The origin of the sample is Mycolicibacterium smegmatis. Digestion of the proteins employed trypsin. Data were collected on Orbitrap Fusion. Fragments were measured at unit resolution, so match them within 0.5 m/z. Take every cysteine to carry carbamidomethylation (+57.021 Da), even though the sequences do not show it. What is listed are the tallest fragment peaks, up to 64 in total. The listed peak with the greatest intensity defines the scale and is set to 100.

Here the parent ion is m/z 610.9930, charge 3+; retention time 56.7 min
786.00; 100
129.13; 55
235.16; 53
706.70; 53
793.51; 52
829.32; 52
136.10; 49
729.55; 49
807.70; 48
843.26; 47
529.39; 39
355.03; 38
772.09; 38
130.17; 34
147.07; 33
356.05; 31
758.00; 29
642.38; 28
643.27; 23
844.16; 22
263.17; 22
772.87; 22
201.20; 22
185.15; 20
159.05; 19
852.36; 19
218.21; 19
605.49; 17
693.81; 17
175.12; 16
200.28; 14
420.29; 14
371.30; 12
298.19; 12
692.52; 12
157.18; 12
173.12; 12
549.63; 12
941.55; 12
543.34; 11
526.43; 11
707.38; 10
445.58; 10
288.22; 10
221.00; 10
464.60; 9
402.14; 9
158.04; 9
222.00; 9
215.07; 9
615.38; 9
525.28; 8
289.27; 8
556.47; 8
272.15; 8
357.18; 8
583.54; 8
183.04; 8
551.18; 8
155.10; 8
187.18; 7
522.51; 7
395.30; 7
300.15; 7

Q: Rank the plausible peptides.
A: RGELSVLADRWQMAAK (99%)

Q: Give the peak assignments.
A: 129.13 is a1 or y1-H2O; 147.07 is y1; 159.05 is imm W; 201.20 is y2-NH3; 218.21 is y2; 272.15 is b5 2+ or y3-NH3; 402.14 is y4-H2O; 420.29 is y4; 525.28 is b5-H2O; 543.34 is b5; 549.63 is b10 2+; 642.38 is b6 or b11 2+; 706.70 is b12 2+; 772.09 is b13 2+; 807.70 is b14 2+; 843.26 is b15 2+; 941.55 is b9

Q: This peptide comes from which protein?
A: Lysine--tRNA ligase (lysS1, I7FU37), residues 145 to 160 (shared; other genes: 1).

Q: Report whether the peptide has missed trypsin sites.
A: Cleavage did not occur after R1 and R10; the total is 2.